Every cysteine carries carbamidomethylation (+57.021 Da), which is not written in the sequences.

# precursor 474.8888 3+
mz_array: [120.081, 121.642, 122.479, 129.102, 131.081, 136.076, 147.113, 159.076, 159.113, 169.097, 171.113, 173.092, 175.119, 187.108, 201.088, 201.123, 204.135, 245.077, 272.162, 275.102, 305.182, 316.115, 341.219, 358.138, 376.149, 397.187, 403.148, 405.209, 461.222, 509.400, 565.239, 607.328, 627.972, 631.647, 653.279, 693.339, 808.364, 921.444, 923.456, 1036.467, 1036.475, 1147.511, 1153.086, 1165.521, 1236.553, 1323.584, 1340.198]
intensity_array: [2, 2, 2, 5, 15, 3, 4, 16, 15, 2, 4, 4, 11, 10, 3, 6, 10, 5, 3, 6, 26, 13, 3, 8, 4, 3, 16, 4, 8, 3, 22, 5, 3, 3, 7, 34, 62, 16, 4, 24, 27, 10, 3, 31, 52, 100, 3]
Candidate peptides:
#1 VSAEDIDKCTER	0.99
Modifications: only the fixed ones
Error: -0.8 ppm
Bond coverage: 10 of 11
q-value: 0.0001
Neutral mass: 1421.645 Da
Interpreted peaks: internal-SA-CO at 131.081; internal-SA at 159.076; a2 at 159.113; b2-H2O at 169.097; internal-AE-CO at 173.092; y1 at 175.119; b2 at 187.108; internal-AE at 201.088; internal-ED at 245.077; internal-AED at 316.115; internal-SAED at 403.148; y3 at 405.209; y7++ at 461.222; y4 at 565.239; y5 at 693.339; y6 at 808.364; y7 at 921.444; y8 at 1036.475; y9-H2O at 1147.511; y9 at 1165.521; y10 at 1236.553; y11 at 1323.584

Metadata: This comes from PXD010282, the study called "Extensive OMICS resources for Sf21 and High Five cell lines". Species listed for the study: Spodoptera frugiperda and Trichoplusia ni. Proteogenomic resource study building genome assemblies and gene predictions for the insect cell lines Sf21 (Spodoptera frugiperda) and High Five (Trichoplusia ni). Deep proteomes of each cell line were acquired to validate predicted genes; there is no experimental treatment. Conditions of this sample: strain: High Five; material: cells; extract: tryptic peptides, high pH reversed-phase prefractionated; method: MaxQuant Andromeda peak list, HCD FTMS. The digesting enzyme was trypsin. Peaks come from MaxQuant's processed lists, in which most multiply charged fragments are given as 1+.